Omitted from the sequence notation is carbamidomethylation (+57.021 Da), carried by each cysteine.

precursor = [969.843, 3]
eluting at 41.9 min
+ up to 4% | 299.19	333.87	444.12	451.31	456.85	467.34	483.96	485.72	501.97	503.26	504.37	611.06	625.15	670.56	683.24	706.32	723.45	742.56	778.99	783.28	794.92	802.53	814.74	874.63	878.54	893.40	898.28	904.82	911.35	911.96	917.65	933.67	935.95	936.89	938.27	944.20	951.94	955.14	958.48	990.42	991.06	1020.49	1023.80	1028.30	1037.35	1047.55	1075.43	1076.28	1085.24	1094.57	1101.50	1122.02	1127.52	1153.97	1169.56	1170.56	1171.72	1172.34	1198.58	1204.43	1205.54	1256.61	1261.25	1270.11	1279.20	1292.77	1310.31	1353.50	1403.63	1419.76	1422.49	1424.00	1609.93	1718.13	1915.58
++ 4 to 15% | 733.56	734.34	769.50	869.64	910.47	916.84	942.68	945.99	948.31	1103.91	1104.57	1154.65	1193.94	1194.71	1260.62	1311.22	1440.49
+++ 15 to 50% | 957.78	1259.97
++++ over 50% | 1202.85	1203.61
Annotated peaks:
y_13++	733.56
y_16++	869.64
y_20++	1075.43
y_22++	1154.65
y_23++	1203.61
y_24++	1259.97
y_27+++	945.99
b_19++	944.20
b_10-NH3+	910.47
b_10-NH3+ M+1	911.35
Best candidate: ASQTNPTGGILEEAAPIHVSNIM[Oxidation]LIDAK at M+1, 40%; ASQTN[Deamidated]PTGGILEEAAPIHVSNIM[Oxidation]LIDAK, 25%
Measured neutral mass: 2906.507 Da (M+1 peak)

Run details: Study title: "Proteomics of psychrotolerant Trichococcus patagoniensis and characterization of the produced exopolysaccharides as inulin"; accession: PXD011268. Source organism: Trichococcus patagoniensis. Sample conditions: strain: DSM 18806T; material: cells; treatment: growth at 30 °C; extract: French press lysate, in-gel tryptic digest; fraction: gel slice d. Peptides were generated by digestion with trypsin. Precursors were fragmented using CID; instrument: LTQ Orbitrap. Expect fragment mass errors of up to 0.5 m/z.